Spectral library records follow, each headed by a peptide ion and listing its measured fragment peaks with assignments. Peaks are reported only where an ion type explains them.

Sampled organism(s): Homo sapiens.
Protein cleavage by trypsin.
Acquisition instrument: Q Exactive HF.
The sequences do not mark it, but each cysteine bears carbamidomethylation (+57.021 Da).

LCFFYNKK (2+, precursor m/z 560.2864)
84.081 <203> <immonium K-NH3>
86.097 <1000> <immonium L/I>
120.081 <274> <immonium F>
129.102 <439> <y1-H2O>
130.086 <96> <y1-NH3>
133.043 <73> <immonium C(cam)>
136.076 <75> <immonium Y>
147.113 <171> <y1>
243.146 <132> <internal NK>
246.127 <175> <a2>
257.196 <18> <y2-H2O>
267.148 <41> <internal FF-CO>
274.122 <406> <b2>
275.206 <80> <y2>
278.116 <19> <internal YN>
280.112 <124> <internal CF-CO>
283.142 <18> <internal FY-CO>
295.145 <81> <internal FF>
308.104 <67> <internal CF>
311.137 <17> <internal FY>
372.223 <47> <y3-NH3>
389.249 <120> <y3>
406.205 <44> <internal YNK>
421.188 <58> <b3>
425.179 <17> <internal FYN>
455.174 <60> <internal CFF>
495.233 <22> <y7-NH3++>
503.741 <114> <y7++>
535.280 <36> <y4-NH3>
552.315 <176> <y4>
572.249 <38> <internal FFYN>
682.349 <22> <y5-NH3>
699.382 <273> <y5>
829.421 <54> <y6-NH3>
846.450 <551> <y6>
1006.484 <122> <y7>
Match probability: 0.99

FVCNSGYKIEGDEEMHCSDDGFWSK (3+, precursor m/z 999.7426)
216.134 <98> <y2-H2O>
219.149 <1000> <a2>
234.145 <629> <y2>
247.144 <296> <b2>
269.106 <37> <internal MH>
275.080 <148> <internal CN>
362.112 <145> <internal CNS>
407.176 <245> <b3>
420.224 <418> <y3>
521.214 <40> <b4>
567.290 <47> <y4>
608.254 <46> <b5>
619.751 <243> <y10++>
624.314 <668> <y5>
685.267 <159> <y11++>
739.336 <323> <y6>
749.795 <34> <y12++>
811.307 <108> <b7-NH3>
814.309 <152> <y13++>
828.333 <42> <b7>
854.368 <59> <y7>
900.337 <111> <y15++>
917.697 <348> <y23+++>
941.399 <427> <y8>
948.898 <54> <b16++>
955.844 <36> <y16-H2O++>
956.419 <37> <b8>
964.856 <61> <y16++>
994.067 <205> <prec-NH3+++>
1021.406 <256> <y17++>
1069.503 <169> <b9>
1076.436 <41> <y18-H2O++>
1084.411 <110> <y9-NH3>
1085.433 <189> <y18++>
1101.431 <807> <y9>
1166.957 <89> <y19++>
1187.465 <141> <b20++>
1195.485 <188> <y20++>
1198.541 <162> <b10>
1215.960 <91> <b21++>
1238.486 <352> <y10>
1239.005 <157> <y21++>
1239.506 <453> <y21++ M+1>
1289.507 <160> <b22++>
1296.029 <133> <y22++>
1296.533 <318> <y22++ M+1>
1367.531 <101> <y23-NH3++>
1369.547 <228> <y11>
1370.588 <322> <b12>
1376.059 <284> <y23++>
1382.535 <140> <b23++>
1498.561 <47> <y12>
1499.620 <130> <b13>
1628.675 <209> <b14>
1759.759 <180> <b15>
1799.658 <124> <y15>
1928.706 <44> <y16>
Match probability: 0.99

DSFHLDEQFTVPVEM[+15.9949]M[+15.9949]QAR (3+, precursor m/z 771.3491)
169.133 <150> <internal VP-CO>
175.119 <39> <y1>
197.128 <81> <internal VP>
246.154 <17> <y2>
326.170 <19> <internal PVE>
459.200 <24> <a4>
465.225 <89> <y8-CH4SO++>
486.708 <23> <b8++>
487.195 <105> <b4>
497.228 <272> <y8++>
521.247 <15> <y4>
546.763 <14> <y9++>
572.282 <21> <a5>
600.279 <122> <b5>
601.763 <74> <b10-H2O++>
604.287 <48> <y5-CH4SO>
610.761 <48> <b10++>
668.285 <41> <y5>
715.301 <154> <b6>
733.329 <111> <y6-CH4SO>
797.326 <198> <y6>
826.333 <17> <b7-H2O>
832.395 <59> <y7-CH4SO>
844.347 <226> <b7>
896.394 <63> <y7>
929.450 <876> <y8-CH4SO>
944.405 <26> <a8>
954.395 <53> <b8-H2O>
955.381 <21> <b8-NH3>
972.405 <508> <b8>
975.441 <25> <y8-H2O>
976.420 <21> <y8-NH3>
993.448 <1000> <y8>
1028.512 <23> <y9-CH4SO>
1092.504 <55> <y9>
1102.456 <15> <b9-NH3>
1119.474 <157> <b9>
1193.551 <22> <y10>
1202.511 <509> <b10-H2O>
1220.518 <91> <b10>
1291.590 <15> <a11>
1301.576 <160> <b11-H2O>
1319.592 <65> <b11>
Match probability: 0.99

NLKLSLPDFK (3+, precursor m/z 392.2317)
84.081 <267> <immonium K-NH3>
86.097 <1000> <immonium L/I>
87.056 <88> <a1>
88.040 <69> <immonium D>
101.108 <15> <immonium K>
120.081 <154> <immonium F>
129.102 <453> <y1-H2O>
130.086 <81> <y1-NH3>
147.113 <243> <y1>
173.128 <18> <internal LS-CO>
183.113 <51> <internal LS-H2O>
185.092 <58> <internal PD-CO>
200.139 <321> <a2>
201.123 <19> <internal LS>
213.087 <394> <internal PD>
228.134 <102> <b2>
242.187 <22> <internal LK>
253.634 <285> <y4++>
269.669 <14> <b5-H2O++>
276.171 <89> <y2-H2O>
277.154 <24> <y2-NH3>
294.181 <887> <y2>
311.207 <40> <internal KLS-H2O>
329.220 <21> <internal KLS>
339.201 <116> <b3-NH3>
356.231 <22> <b3>
360.155 <111> <internal PDF>
409.208 <223> <y3>
442.298 <18> <internal LKLS>
451.302 <73> <b4-H2O>
452.288 <92> <b4-NH3>
469.314 <46> <b4>
488.251 <45> <y4-H2O>
506.260 <789> <y4>
538.331 <168> <b5-H2O>
556.348 <325> <b5>
651.419 <17> <b6-H2O>
669.423 <17> <b6>
706.377 <45> <y6>
Match probability: 0.99

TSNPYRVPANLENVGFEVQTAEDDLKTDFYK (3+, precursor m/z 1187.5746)
310.175 <191> <y2>
457.244 <278> <y3>
572.267 <155> <y4>
639.311 <143> <internal PANLEN>
671.836 <201> <b12++>
673.319 <376> <y5>
719.348 <258> <b6>
723.344 <143> <y12++>
728.861 <352> <b13++>
778.394 <575> <b14++>
798.396 <170> <b15-NH3++>
801.416 <269> <y6>
806.901 <215> <b15++>
818.415 <820> <b7>
836.914 <241> <y14++>
914.502 <374> <y7>
936.440 <160> <b17-NH3++>
944.961 <170> <b17++>
974.966 <142> <y16++>
986.499 <238> <b9>
1003.474 <221> <y17++>
1029.519 <345> <y8>
1100.557 <349> <b10>
1144.555 <423> <y9>
1213.636 <329> <b11>
1255.588 <165> <y10-H2O>
1273.591 <489> <y10>
1342.674 <637> <b12>
1344.635 <858> <y11>
1427.655 <152> <y12-H2O>
1428.680 <148> <y12-NH3>
1445.683 <1000> <y12>
1456.716 <481> <b13>
1552.732 <151> <b28++>
1555.784 <780> <b14>
1573.736 <551> <y13>
1612.800 <351> <b15>
1672.814 <484> <y14>
1759.860 <269> <b16>
1801.866 <359> <y15>
1888.922 <377> <b17>
1987.981 <321> <b18>
2005.951 <567> <y17>
Match probability: 0.99